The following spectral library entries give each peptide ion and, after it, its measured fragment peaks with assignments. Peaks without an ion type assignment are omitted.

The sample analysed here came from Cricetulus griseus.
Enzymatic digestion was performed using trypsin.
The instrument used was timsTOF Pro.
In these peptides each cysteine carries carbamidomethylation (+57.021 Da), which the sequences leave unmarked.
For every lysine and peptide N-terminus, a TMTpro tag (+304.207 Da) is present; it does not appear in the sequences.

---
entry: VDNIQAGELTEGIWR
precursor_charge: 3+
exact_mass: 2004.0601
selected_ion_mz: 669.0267
mass: [159.093,175.120,404.284,519.308,531.304,605.354,633.350,660.342,718.441,746.435,761.390,874.483,1060.545,1131.580]
intensity: [518,137,60,366,184,117,999,74,95,370,243,253,153,193]
assignment: ["immonium W","y1","b1","b2","y4","a3","b3","y5","a4","b4","y6","b5","y9","b8"]
ID confidence: very strong, 99%

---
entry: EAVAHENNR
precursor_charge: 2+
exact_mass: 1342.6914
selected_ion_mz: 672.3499
mass: [110.072,158.092,289.158,604.358,663.353,669.303,675.398,740.341,910.444,1169.598,1343.694]
intensity: [554,39,41,56,30,44,99,43,79,70,999]
assignment: ["immonium H","y1-NH3","y2","b3","parent-H2O²⁺","y5","b4","y6","y8","b8","parent"]
ID confidence: very strong, 99%